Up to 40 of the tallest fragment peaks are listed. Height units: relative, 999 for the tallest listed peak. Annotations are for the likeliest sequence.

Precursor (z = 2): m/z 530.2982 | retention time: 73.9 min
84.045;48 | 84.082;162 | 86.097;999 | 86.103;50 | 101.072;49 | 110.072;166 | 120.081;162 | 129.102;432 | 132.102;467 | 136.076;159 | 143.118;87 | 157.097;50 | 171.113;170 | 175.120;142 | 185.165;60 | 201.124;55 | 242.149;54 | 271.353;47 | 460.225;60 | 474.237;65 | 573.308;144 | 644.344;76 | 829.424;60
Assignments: {"132.102": "y(1) +I", "171.113": "b(2) +VA", "242.149": "b(3) +A", "460.225": "b(5) +AM(ox)", "573.308": "b(6) +L", "644.344": "b(7) +A", "829.424": "b(9) +QG", "143.118": "a(2)", "129.102": "int. GV-CO", "157.097": "int. GV", "84.045": "immonium Q-NH3", "86.097": "immonium L/I", "101.072": "immonium Q"}
Proposed peptides: {"VAAAM(ox)LAQGVI": 0.99}
Modifications: oxidation on M5; Elemental formula: C46H82N12O14S; Share of listed intensity explained: 72%; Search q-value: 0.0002; Source protein: NADP-specific glutamate dehydrogenase (gdhA, A0ACD4B3I3); Neutral mass: 1058.582 Da; Order not fixed by the main ion series: V1-A2, A4-M5, Q8-G9

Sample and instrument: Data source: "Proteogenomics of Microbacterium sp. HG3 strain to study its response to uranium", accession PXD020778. Organism(s): Microbacterium sp. The study examines the proteome of Microbacterium sp. HG3 exposed to 10 µM uranyl nitrate compared with unexposed control cultures. Samples were taken 30 min, 4 h and 24 h after exposure, and spectra were searched against a protein database derived from the strain's complete genome. Proteins were subjected to digestion with trypsin. The measurements were made on Q Exactive HF.